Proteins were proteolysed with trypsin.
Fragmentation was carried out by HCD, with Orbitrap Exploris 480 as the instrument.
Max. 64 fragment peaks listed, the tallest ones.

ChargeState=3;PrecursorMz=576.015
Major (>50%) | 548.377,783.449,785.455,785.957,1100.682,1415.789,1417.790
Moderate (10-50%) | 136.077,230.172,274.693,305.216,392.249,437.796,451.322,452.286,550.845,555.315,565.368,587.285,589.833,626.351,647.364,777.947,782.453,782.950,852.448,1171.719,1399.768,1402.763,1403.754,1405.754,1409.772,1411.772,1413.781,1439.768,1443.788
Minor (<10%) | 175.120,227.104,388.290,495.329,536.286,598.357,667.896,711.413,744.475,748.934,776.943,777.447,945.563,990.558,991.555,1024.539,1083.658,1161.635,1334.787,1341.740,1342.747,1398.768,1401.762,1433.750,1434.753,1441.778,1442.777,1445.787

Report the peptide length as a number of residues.
Number of residues: 10.

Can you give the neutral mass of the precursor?
1725.023 Da = 3 × (m/z − 1.00728).

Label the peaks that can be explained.
ion	m/z
imm. Y	136.077
y2++	274.693
cleaved tag	305.216
b1+	392.249
y5++	437.796
y1+	451.322
y2+	548.377
y7++	550.845
b2+	555.315
b8++	589.833
a3+	598.357
b3+	626.351
y9++	667.896
y4-NH3+	744.475
b5+	852.448
y7-NH3+	1083.658
y7+	1100.682
b8-NH3+	1161.635
y8+	1171.719
y9+	1334.787

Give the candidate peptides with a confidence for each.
{"(tmtpro)-SYAPELGRPK(tmtpro)": "almost certain"}